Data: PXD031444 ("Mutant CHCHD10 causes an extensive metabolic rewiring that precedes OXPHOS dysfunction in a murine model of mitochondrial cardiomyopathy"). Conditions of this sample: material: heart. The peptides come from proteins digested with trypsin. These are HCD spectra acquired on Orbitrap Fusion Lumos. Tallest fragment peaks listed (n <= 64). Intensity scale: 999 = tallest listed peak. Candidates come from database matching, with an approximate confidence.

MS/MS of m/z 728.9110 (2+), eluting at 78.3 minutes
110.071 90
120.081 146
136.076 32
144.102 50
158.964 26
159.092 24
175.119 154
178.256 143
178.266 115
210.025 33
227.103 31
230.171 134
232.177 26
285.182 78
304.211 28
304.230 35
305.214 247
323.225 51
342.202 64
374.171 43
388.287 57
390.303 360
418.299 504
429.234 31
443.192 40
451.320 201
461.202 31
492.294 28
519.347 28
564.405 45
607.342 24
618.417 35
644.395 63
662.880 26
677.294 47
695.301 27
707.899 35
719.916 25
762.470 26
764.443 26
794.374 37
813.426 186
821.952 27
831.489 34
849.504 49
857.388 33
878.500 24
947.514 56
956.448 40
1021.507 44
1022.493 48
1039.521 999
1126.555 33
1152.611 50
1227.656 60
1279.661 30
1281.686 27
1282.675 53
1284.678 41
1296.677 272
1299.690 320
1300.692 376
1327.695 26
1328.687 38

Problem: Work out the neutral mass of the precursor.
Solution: 1455.807 Da. Working: subtract the proton mass 1.00728 from the m/z, then multiply by 2.

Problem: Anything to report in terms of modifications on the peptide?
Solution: Yep: a TMTpro tag on the N-terminus.

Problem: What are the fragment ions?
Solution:
120.081  imm(F)
175.119  y1
227.103  int. PE
305.214  whole tag
374.171  int. PEF
390.303  a1
418.299  b1
461.202  int. PEFS
492.294  y4
644.395  b3
695.301  int. PEFSSF
813.426  y7
878.500  b5
947.514  b6-H2O
1021.507  y9-H2O
1022.493  y9-NH3
1039.521  y9

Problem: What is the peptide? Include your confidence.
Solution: (tmtpro)-IPEFSSFVAR (prob. 95%)

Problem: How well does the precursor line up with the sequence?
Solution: m/z calculated: 728.9096. Resulting error: +1.9 ppm.

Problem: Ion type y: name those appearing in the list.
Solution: y1, y4, y7 and y9.

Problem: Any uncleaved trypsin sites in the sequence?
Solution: No missed cleavages.